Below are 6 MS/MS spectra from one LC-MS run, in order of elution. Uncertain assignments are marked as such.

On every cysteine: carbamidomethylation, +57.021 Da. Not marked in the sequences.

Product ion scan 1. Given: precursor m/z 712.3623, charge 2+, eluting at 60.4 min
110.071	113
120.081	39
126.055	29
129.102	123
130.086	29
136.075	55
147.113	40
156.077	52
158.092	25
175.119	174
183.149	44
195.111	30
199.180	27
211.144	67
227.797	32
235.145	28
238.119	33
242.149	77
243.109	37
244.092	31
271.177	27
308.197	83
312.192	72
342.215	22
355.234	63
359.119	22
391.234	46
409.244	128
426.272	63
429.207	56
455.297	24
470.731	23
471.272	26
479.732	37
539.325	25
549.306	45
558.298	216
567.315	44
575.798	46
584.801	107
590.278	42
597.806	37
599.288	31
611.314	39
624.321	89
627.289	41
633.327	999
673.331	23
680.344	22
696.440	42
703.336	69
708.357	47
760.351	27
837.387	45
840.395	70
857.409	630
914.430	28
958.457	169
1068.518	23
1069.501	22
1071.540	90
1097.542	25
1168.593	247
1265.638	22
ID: GTPPLTPSDSPQAR (99%)
Molecular formula: C60H98N18O22; Theoretical neutral mass: 1422.7103 Da; Bonds covered: 9 of 13; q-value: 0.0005; Protein match: Zinc finger CCHC domain-containing protein 8 (Zcchc8, Q9CYA6)
Assigned peaks: y1 (175.119), y5 (558.298), y6 (673.331), y7 (760.351), y8 (857.409), y8++ (429.207), y9 (958.457), y9++ (479.732), y10 (1071.540), y11 (1168.593), y11++ (584.801), y12 (1265.638), y12++ (633.327), b6 (567.315), y1-NH3 (158.092), y9-H2O++ (470.731), y11-H2O++ (575.798), y12-H2O++ (624.321), b3-H2O (238.119), b6-H2O (549.306), internal PL-CO (183.149), internal PP (195.111), internal PL (211.144), internal PPL (308.197), internal PLT (312.192), internal TPPL (409.244)

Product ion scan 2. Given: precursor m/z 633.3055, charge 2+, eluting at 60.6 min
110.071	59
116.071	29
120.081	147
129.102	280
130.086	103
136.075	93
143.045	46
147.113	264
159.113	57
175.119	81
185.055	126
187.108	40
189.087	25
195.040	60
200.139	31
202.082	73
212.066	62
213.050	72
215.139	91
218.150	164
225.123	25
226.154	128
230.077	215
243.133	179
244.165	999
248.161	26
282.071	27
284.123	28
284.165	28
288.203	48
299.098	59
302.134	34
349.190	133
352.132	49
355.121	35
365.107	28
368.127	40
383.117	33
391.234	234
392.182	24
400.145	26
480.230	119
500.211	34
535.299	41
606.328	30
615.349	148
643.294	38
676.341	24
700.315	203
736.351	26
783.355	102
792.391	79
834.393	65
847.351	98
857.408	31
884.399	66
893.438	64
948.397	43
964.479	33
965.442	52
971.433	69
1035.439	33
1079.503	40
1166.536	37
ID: VSDATGQ[+0.9840]MNLTK (85%)
Molecular formula: C51H88N14O21S; Theoretical neutral mass: 1264.5969 Da; Bonds covered: 8 of 11; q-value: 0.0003; Protein match: Macrophage-capping protein (Capg, P24452)
Assigned peaks: y1 (147.113), y2 (248.161), y5 (606.328), y7 (792.391), y8 (893.438), y9 (964.479), y10 (1079.503), y11 (1166.536), b2 (187.108), b3 (302.134), y1-H2O (129.102), y1-NH3 (130.086), b3-H2O (284.123), a2 (159.113)

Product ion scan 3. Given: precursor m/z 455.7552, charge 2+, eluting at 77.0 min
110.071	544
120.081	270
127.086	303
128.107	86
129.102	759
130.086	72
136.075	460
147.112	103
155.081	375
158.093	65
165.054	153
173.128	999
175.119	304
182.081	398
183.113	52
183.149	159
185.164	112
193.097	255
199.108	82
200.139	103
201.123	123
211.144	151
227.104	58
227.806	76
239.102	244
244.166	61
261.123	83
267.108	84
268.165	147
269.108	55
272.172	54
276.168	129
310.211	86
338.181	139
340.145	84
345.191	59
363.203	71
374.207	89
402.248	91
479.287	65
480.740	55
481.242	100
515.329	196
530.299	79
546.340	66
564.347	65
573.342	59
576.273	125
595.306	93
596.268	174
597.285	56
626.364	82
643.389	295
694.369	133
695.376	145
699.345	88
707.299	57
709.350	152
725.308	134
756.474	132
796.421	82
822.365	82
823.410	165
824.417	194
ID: AKYPIVGY (75%)
Assigned peaks: y1 (182.081), y2 (239.102), b2 (200.139), b3 (363.203), b5 (573.342), b2-NH3 (183.113), b3-H2O (345.191), Imm-Y (136.075)

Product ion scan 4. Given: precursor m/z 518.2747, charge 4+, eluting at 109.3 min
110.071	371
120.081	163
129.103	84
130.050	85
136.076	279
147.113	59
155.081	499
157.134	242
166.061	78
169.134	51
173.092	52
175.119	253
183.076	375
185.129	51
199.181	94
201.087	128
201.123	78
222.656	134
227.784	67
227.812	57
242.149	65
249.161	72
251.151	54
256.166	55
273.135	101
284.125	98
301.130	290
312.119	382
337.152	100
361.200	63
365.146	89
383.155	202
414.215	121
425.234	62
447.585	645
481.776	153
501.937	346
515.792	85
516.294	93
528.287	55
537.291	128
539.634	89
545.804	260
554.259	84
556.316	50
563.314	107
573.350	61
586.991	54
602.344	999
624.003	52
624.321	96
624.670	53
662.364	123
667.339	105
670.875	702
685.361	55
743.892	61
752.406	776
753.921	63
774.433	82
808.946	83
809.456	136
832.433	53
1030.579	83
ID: EAE[-18.0106]AAIYHLQLFEELRR (80%)
Assigned peaks: y1 (175.119), y3++ (222.656), y4 (573.350), y6++ (425.234), y7++ (481.776), y8++ (545.804), y9++ (602.344), y10++ (670.875), y10+++ (447.585), y11++ (752.406), y11+++ (501.937), y12++ (808.946), y12+++ (539.634), y13+++ (563.314), y14+++ (586.991), y15+++ (624.003), b2 (201.087), b3 (312.119), b4 (383.155), y4-NH3 (556.316), y5-NH3 (685.361), y6-NH3 (832.433), y8-NH3++ (537.291), y10-NH3++ (662.364), y11-NH3++ (743.892), b2-H2O (183.076), b4-H2O (365.146), a2 (173.092), a3 (284.125), internal AI-CO (157.134), internal AI (185.129), internal LQ (242.149), internal HL (251.151), internal AAI (256.166), internal YH-CO (273.135), internal YH (301.130), internal IYH (414.215), Imm-H (110.071), Imm-F (120.081), Imm-Y (136.076)

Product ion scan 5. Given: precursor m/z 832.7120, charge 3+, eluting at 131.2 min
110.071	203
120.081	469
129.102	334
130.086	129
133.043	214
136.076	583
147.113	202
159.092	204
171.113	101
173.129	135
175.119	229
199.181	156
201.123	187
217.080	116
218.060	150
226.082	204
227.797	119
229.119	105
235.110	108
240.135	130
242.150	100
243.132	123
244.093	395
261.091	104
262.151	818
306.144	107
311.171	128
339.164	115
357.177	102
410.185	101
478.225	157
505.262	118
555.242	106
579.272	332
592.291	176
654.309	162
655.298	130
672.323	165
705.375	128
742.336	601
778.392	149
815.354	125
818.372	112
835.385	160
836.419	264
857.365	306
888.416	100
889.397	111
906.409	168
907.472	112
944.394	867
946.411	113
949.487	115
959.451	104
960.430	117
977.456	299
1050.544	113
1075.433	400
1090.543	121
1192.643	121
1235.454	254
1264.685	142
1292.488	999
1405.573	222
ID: ENISEVYAALLGCMSDYTTDSR as its M+1 isotope (99%)
Molecular formula: C104H163N27O40S2; Theoretical neutral mass: 2494.0992 Da; Bonds covered: 16 of 21; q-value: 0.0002; Protein match: Tubulin-specific chaperone D (Tbcd, Q8BYA0)
Assigned peaks: y1 (175.119), y2 (262.151), y4 (478.225), y5 (579.272), y6 (742.336), y7 (857.365), y8 (944.394), y9 (1075.433), y10 (1235.454), y11 (1292.488), y12 (1405.573), b2 (244.093), b3 (357.177), b6 (672.323), b7 (835.385), b9 (977.456), b10 (1090.543), b2-H2O (226.082), b3-H2O (339.164), b5-H2O (555.242), b6-H2O (654.309), b6-NH3 (655.298), b8-H2O (888.416), b8-NH3 (889.397), b9-H2O (959.451), b9-NH3 (960.430), internal LG (171.113), internal IS-CO (173.129), internal IS (201.123), internal SE (217.080), internal GC (218.060), internal EV (229.119), internal YA (235.110), internal YAA (306.144), Imm-C(cam) (133.043), Imm-Y (136.076)

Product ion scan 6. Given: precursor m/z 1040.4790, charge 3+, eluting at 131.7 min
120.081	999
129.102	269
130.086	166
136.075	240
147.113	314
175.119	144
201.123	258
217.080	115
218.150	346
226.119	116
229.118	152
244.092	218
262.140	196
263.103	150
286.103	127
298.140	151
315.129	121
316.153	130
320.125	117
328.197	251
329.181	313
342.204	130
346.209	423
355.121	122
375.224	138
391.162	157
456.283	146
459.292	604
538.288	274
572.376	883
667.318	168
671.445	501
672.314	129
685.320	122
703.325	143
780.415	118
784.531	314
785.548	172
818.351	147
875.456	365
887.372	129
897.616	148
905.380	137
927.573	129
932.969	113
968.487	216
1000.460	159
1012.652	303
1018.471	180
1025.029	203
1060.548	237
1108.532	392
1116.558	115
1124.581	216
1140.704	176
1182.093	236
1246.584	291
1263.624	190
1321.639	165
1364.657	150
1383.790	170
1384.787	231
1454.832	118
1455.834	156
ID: AGFDSDYDQALADIRENEQSLLEYLDK as its M+1 isotope (90%)
Molecular formula: C135H204N34O51; Theoretical neutral mass: 3117.4415 Da; Bonds covered: 14 of 26; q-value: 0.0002; Protein match: DNA mismatch repair protein Msh6 (Msh6, P54276)
Assigned peaks: y1 (147.113), y2 (262.140), y3 (375.224), y4 (538.288), y6 (780.415), y14++ (875.456), y15++ (932.969), y16++ (968.487), y17++ (1025.029), y18++ (1060.548), y19++ (1124.581), y20++ (1182.093), y21++ (1263.624), y23++ (1364.657), b4 (391.162), y1-H2O (129.102), y1-NH3 (130.086), internal DQA (315.129), internal GFD (320.125), internal QSL (329.181), Imm-F (120.081), Imm-Y (136.075)

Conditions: Taxon: Mus musculus. The study asks how changes in global protein synthesis rates alter protein degradation and dilution rates in mammalian cells. It combines live-cell imaging and modelling with label-free proteomics of mouse fibroblasts (NIH/3T3) and mouse embryonic stem cells (CGR8) treated with cycloheximide or DMSO vehicle. Digestion was done with trypsin. Which instrument and fragmentation? Orbitrap Exploris 480 and HCD.